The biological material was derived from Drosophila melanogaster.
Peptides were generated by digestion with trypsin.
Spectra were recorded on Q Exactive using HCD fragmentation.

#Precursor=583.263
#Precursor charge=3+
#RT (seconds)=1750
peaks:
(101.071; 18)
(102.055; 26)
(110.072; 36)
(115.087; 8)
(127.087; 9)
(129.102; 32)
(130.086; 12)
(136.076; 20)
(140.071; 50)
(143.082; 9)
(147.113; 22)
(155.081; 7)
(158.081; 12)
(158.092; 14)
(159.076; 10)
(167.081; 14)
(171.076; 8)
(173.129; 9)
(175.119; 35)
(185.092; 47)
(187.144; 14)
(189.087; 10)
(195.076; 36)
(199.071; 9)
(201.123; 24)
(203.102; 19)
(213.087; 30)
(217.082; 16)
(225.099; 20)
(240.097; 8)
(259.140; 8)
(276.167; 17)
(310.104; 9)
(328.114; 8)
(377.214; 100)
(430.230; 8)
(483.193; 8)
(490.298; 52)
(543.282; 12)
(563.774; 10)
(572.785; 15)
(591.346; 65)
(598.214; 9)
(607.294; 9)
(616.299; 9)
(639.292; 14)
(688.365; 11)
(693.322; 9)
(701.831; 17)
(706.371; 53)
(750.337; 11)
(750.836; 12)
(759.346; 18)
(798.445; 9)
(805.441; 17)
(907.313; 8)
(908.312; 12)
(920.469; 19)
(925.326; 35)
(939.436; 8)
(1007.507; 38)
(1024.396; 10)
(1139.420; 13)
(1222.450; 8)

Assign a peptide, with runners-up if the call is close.
ETDGNSHSDVDTLTTR, probability 0.99

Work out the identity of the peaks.
102.06 is a1, 110.07 is immonium H, 158.09 is y1-NH3, 175.12 is y1, 189.09 is internal-TD-CO, 199.07 is internal-TD-H2O, 203.10 is a2, 213.09 is b2-H2O, 217.08 is internal-TD, 225.10 is internal-SH, 259.14 is y2-NH3, 276.17 is y2, 328.11 is b3-H2O, 377.21 is y3, 490.30 is y4, 563.77 is y10-H2O 2+, 572.79 is y10 2+, 591.35 is y5, 607.29 is y11-H2O 2+, 616.30 is y11 2+, 688.37 is y6-H2O, 693.32 is y13-NH3 2+, 701.83 is y13 2+, 706.37 is y6, 750.34 is y14-H2O 2+, 750.84 is y14-NH3 2+, 759.35 is y14 2+, 805.44 is y7, 920.47 is y8, 925.33 is b9-H2O, 1007.51 is y9, 1024.40 is b10-H2O, 1139.42 is b11-H2O

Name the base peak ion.
The peak at m/z 377.214 belongs to y3, i.e. the last 3 residues (TTR), charge 1+.